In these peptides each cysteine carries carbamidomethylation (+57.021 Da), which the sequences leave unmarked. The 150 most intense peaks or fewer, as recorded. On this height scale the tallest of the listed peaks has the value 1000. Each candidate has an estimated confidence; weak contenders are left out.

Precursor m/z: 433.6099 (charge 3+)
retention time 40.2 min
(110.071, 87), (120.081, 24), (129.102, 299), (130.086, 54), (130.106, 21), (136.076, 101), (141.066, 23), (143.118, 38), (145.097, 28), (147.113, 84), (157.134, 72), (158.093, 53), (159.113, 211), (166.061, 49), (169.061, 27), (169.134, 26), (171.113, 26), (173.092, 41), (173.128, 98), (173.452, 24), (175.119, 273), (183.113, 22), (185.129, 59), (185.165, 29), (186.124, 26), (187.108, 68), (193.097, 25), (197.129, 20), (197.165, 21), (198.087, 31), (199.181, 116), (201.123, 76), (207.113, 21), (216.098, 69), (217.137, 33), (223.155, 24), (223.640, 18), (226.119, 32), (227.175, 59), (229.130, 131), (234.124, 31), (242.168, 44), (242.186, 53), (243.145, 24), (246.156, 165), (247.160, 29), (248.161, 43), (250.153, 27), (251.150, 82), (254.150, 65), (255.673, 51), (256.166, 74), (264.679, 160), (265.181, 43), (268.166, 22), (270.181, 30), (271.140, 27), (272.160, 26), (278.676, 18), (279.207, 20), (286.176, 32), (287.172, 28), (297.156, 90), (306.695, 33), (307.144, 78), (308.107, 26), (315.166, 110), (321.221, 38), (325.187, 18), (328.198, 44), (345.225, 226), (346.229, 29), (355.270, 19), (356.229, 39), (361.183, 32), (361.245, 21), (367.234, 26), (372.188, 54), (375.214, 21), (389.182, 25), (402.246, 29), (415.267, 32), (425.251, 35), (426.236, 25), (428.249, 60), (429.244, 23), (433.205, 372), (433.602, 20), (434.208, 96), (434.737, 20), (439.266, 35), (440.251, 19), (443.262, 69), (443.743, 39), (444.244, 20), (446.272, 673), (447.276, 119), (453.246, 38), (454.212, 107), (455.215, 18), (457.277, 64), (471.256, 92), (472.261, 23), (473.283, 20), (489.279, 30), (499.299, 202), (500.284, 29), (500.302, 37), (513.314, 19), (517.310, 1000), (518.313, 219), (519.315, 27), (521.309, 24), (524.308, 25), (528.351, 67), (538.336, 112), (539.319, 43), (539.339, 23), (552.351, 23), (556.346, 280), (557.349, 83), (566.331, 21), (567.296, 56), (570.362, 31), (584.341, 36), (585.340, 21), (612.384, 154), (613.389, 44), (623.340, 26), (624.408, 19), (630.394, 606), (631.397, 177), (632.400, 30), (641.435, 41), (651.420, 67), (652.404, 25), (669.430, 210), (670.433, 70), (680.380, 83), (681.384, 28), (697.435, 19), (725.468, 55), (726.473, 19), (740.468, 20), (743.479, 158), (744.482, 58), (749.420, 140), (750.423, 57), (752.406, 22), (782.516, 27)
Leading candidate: IKNTVILATVAR
Estimated confidence: 0.98
Alternative assignments: n/a
Modified residues: none
Formula: C58H107N17O16
Calculated mass: 1297.8082 Da
Matched intensity: 64%
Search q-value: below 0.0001
Ions assigned: 175.119 (y1+), 246.156 (y2+), 345.225 (y3+), 446.272 (y4+), 223.640 (y4++), 517.310 (y5+), 630.394 (y6+), 743.479 (y7+), 242.186 (b2+), 356.229 (b3+), 457.277 (b4+), 556.346 (b5+), 278.676 (b5++), 669.430 (b6+), 782.516 (b7+), 158.093 (y1-NH3+), 229.130 (y2-NH3+), 328.198 (y3-NH3+), 429.244 (y4-NH3+), 499.299 (y5-H2O+), 500.284 (y5-NH3+), 250.153 (y5-H2O++), 612.384 (y6-H2O+), 306.695 (y6-H2O++), 725.468 (y7-H2O+), 439.266 (b4-H2O+), 440.251 (b4-NH3+), 538.336 (b5-H2O+), 539.319 (b5-NH3+), 651.420 (b6-H2O+), 652.404 (b6-NH3+), 528.351 (a5+), 641.435 (a6+), 143.118 (int. VA-CO), 145.097 (int. AT-CO), 157.134 (int. LA-CO), 171.113 (int. VA), 173.092 (int. AT), 173.128 (int. TV-CO), 183.113 (int. TV-H2O), 185.129 (int. LA), 198.087 (int. NT-H2O), 199.181 (int. IL-CO), 201.123 (int. TV), 216.098 (int. NT), 227.175 (int. IL), 243.145 (int. KN), 254.150 (int. ATV-H2O), 268.166 (int. LAT-H2O), 272.160 (int. ATV), 286.176 (int. LAT), 297.156 (int. NTV-H2O), 315.166 (int. NTV), 428.249 (int. NTVI), 443.262 (int. KNTV), 247.160 (y2+ M+1), 346.229 (y3+ M+1), 447.276 (y4+ M+1), 500.302 (y5-H2O+ M+1), 518.313 (y5+ M+1), 519.315 (y5+ M+2), 539.339 (b5-H2O+ M+1), 557.349 (b5+ M+1), 613.389 (y6-H2O+ M+1), 631.397 (y6+ M+1), 632.400 (y6+ M+2), 670.433 (b6+ M+1), 726.473 (y7-H2O+ M+1), 744.482 (y7+ M+1)

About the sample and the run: Organisms in this study: Sulfurospirillum multivorans and Sulfurospirillum cavolei NBRC 109482. Proteomics of Sulfurospirillum multivorans and Sulfurospirillum cavolei to study fermentative hydrogen production. Cells were grown on pyruvate alone (fermentation) or pyruvate with fumarate as electron acceptor (respiration), and their proteomes were compared to identify the hydrogenase and enzymes involved in fermentation. Conditions of this sample: material: cells; extract: crude extract, short SDS gel cleanup. The digestion used trypsin. Instrument used: Orbitrap Fusion. Fragmentation used: HCD.